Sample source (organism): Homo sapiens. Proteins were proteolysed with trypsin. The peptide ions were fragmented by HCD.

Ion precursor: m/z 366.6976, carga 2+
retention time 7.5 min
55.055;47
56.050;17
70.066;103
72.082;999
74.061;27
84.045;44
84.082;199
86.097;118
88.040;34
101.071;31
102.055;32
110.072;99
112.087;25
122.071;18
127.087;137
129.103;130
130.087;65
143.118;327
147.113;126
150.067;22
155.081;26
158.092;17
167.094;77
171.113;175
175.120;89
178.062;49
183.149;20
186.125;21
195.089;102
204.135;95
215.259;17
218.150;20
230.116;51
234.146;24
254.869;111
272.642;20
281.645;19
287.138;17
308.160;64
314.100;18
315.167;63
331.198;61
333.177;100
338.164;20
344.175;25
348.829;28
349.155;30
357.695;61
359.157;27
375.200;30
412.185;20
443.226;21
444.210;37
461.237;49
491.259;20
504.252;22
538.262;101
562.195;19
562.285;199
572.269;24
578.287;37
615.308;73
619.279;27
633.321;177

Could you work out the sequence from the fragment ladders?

Since the precursor at m/z 366.6976 has charge 2+, its neutral mass is 731.381 Da.

y ladder, read from the C-terminal end, beginning with water plus a proton (19.018):
y1 147.113: +128.095 = K
y2 204.135: +57.022 = G
y3 333.177: +129.042 = E
y4 461.237: +128.060 = Q
y5 562.285: +101.048 = T
y6 633.321: +71.036 = A
MH+ - last y ion: 99.07 = V

The peptide matched here is VATQEGK; its mass is calculated as 731.381 Da.

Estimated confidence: very high
Marked peaks: 72.082 (immonium V); 74.061 (immonium T); 84.045 (immonium E-H2O); 84.082 (immonium K-NH3); 101.071 (immonium Q); 102.055 (immonium E); 129.103 (y1-H2O); 130.087 (y1-NH3); 143.118 (a2); 147.113 (y1); 171.113 (b2); 186.125 (y2-H2O); 204.135 (y2); 230.116 (int. TQ); 272.642 (y5-H2O 2+); 281.645 (y5 2+); 308.160 (y6-H2O 2+); 315.167 (y3-H2O); 333.177 (y3); 357.695 (parent-H2O 2+); 359.157 (int. TQE); 443.226 (y4-H2O); 444.210 (y4-NH3); 461.237 (y4); 562.285 (y5); 615.308 (y6-H2O); 633.321 (y6)